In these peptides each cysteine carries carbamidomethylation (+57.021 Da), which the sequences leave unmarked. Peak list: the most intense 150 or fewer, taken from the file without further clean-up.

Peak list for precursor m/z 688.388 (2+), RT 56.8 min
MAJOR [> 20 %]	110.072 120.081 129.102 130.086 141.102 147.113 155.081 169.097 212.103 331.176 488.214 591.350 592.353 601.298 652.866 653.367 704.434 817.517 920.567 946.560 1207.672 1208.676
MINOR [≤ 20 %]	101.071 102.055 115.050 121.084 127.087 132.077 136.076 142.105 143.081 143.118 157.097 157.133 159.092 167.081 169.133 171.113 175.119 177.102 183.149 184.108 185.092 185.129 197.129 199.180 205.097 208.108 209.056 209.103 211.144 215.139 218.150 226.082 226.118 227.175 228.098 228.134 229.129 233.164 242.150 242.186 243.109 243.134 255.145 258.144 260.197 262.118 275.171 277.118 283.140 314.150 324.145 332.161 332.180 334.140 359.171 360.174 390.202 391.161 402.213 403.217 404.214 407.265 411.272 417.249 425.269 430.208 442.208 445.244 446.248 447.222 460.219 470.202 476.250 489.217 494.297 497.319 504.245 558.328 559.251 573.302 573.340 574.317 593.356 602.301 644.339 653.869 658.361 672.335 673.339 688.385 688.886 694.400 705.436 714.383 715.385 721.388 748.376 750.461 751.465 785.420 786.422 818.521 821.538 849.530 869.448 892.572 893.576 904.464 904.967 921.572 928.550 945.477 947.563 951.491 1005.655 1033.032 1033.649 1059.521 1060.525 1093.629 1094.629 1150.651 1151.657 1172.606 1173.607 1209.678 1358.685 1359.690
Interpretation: APGGFEIIPSFLK - 99%
PTMs: none
Theoretical neutral mass: 1374.7547 Da
Intensity explained: 73%
Bond coverage: 12 of 12
Source protein: Aspartate--tRNA(Asp/Asn) ligase (aspS, O26328)
Measured neutral mass: 1374.761 Da
Order not fixed by the main ion series: none
Identified fragments: 102.055 is Imm-E; 115.050 is int(GG); 120.081 is Imm-F; 121.084 is Imm-F isotope; 127.087 is int(PG-CO); 129.102 is y1-H2O; 130.086 is y1-NH3; 141.102 is a2; 142.105 is a2 isotope; 147.113 is y1; 155.081 is int(PG); 157.097 is int(PS-CO); 167.081 is int(PS-H2O); 169.097 is b2; 177.102 is int(GF-CO); 183.149 is int(IP-CO); 185.092 is int(PS); 199.180 is int(II-CO); 205.097 is int(GF); 208.108 is b3-H2O; 211.144 is int(IP); 212.103 is int(PGG); 215.139 is int(EI-CO); 226.118 is b3; 227.175 is int(II); 242.186 is y2-H2O; 243.134 is int(EI); 255.145 is a4; 260.197 is y2; 262.118 is int(GGF); 277.118 is int(FE); 283.140 is b4; 314.150 is int(PSF-H2O); 332.161 is int(PSF); 334.140 is int(GFE); 359.171 is int(PGGF); 360.174 is int(PGGF) isotope; 390.202 is int(FEI); 391.161 is int(GGFE); 402.213 is a5; 403.217 is a5 isotope; 407.265 is y3; 430.208 is b5; 445.244 is int(IPSF); 446.248 is int(IPSF) isotope; 447.222 is int(GFEI); 488.214 is int(PGGFE); 489.217 is int(PGGFE) isotope; 494.297 is y4; 559.251 is b6; 573.340 is y5-H2O; 574.317 is y5-NH3; 591.350 is y5; 592.353 is y5 isotope; 593.356 is y5 2nd isotope; 601.298 is int(PGGFEI); 602.301 is int(PGGFEI) isotope; 644.339 is a7; 652.866 is y12 2+; 653.367 is y12 2+ isotope; 653.869 is y12 2+ 2nd isotope; 672.335 is b7; 673.339 is b7 isotope; 688.385 is precursor 2+; 688.886 is precursor 2+ isotope; 704.434 is y6; 705.436 is y6 isotope; 785.420 is b8; 786.422 is b8 isotope; 817.517 is y7; 818.521 is y7 isotope; 928.550 is y8-H2O; 946.560 is y8; 947.563 is y8 isotope; 951.491 is b10-H2O; 1093.629 is y9; 1094.629 is y9 isotope; 1150.651 is y10; 1151.657 is y10 isotope; 1207.672 is y11; 1208.676 is y11 isotope; 1209.678 is y11 2nd isotope

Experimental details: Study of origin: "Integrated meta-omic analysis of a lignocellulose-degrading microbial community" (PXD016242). Conditions of this sample: organism: SEM1b microbial consortium (Ruminiclostridium thermocellum, Coprothermobacter proteolyticus, Methanothermobacter thermautotrophicus and others); material: cells from culture; medium: spruce cellulose medium; time: 23 h. Digestion protease: trypsin. Spectra from Q Exactive, fragmentation method HCD.